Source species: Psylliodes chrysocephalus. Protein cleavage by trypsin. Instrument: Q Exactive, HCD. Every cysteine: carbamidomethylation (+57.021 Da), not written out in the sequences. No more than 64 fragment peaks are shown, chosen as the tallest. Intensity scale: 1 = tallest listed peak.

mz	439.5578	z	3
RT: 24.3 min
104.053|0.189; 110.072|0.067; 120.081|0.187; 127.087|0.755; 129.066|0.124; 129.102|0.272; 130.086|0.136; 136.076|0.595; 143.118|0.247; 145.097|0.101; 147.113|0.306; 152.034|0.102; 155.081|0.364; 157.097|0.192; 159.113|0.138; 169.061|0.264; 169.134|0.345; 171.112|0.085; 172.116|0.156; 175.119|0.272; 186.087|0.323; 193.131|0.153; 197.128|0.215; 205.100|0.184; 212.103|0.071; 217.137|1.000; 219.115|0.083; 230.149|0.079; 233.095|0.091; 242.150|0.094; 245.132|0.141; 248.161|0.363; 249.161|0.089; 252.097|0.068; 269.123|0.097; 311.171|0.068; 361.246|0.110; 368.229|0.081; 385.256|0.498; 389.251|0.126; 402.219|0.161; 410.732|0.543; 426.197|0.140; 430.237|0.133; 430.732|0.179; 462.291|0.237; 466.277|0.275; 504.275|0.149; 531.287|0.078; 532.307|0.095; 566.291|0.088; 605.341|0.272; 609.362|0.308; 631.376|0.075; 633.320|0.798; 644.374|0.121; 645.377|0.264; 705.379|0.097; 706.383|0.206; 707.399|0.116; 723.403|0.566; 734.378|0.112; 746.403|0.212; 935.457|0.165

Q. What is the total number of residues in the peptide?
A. Its length is 12 residues.

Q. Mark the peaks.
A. y1 +R at 175.119 | y3 +PI at 385.256 | y3²⁺ at 193.131 | y5 +GY at 605.341 | y6 +T at 706.383 | y8 +ND at 935.457 | y10²⁺ +PV at 566.291 | b2 +GQ at 186.087 | y3-NH3 at 368.229 | y4-NH3 at 531.287 | b2-NH3 at 169.061 | int PVN at 311.171 | int PVND at 426.197 | Y immonium at 136.076

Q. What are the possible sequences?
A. GQPVNDTGYPIR, 0.99
Probably mixed in: GPNFTITK/2 at m/z 439.24, with y1 at 147.113 | b2 at 155.081 | y2 at 248.161 | b3 at 269.123 | y3 at 361.246 | y4 at 462.291 | y5 at 609.362 | y6 at 723.403